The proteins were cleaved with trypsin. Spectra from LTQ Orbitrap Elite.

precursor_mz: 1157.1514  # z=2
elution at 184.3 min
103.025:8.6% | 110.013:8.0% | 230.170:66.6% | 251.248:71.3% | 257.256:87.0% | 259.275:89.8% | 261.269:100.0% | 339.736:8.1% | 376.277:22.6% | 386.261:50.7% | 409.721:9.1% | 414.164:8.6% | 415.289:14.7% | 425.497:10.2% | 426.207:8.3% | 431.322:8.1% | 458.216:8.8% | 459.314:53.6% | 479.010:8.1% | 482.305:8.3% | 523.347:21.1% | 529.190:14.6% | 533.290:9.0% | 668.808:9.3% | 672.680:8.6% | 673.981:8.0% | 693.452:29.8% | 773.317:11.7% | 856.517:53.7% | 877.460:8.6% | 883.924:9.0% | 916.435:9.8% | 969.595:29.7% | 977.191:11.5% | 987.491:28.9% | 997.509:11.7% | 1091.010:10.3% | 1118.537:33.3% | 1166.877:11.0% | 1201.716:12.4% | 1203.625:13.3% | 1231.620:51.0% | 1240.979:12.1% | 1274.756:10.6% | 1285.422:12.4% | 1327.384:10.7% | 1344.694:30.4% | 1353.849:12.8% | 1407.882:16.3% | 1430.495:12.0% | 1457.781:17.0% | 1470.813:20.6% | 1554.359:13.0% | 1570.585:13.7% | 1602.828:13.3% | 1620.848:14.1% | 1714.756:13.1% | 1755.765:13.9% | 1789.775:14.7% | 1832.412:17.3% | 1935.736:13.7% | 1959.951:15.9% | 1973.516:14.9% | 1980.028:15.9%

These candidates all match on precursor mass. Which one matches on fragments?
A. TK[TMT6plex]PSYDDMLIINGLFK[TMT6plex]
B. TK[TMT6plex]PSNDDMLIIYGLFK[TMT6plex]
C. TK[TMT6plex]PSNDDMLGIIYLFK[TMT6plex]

B
Matched b and y ions by option: 5 for A, 12 for B and 6 for C.

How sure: secure, 99%
Fragment ions: 230.170 [tag ion]; 376.277 [y1]; 414.164 [internal-PSND]; 431.322 [a2]; 459.314 [b2]; 523.347 [y2]; 529.190 [internal-PSNDD]; 693.452 [y4]; 856.517 [y5]; 969.595 [y6]; 987.491 [b7]; 1118.537 [b8]; 1203.625 [a9]; 1231.620 [b9]; 1344.694 [b10]; 1457.781 [b11]; 1602.828 [b12-H2O]; 1620.848 [b12]